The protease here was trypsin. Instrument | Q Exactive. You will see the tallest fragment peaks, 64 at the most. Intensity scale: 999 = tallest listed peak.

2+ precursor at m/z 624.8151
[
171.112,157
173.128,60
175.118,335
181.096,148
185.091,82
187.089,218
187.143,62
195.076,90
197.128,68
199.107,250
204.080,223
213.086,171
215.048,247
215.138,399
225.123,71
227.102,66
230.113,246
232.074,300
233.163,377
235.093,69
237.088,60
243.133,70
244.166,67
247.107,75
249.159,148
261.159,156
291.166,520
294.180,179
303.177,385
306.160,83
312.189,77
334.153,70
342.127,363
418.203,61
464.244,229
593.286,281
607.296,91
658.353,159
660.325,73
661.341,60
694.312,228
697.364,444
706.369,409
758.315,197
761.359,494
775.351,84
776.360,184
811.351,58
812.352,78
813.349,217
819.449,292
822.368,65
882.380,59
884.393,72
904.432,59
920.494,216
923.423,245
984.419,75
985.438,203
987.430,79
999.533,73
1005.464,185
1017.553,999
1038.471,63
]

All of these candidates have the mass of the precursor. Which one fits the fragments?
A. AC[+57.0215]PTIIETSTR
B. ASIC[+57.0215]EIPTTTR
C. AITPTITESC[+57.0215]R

Candidate A.

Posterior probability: 99%
Assigned peaks: 175.118 [y1] | 204.080 [a2] | 232.074 [b2] | 294.180 [int(PTI-H2O)] | 312.189 [int(PTI)] | 464.244 [y4] | 593.286 [y5] | 706.369 [y6] | 819.449 [y7] | 920.494 [y8] | 999.533 [y9-H2O] | 1017.553 [y9]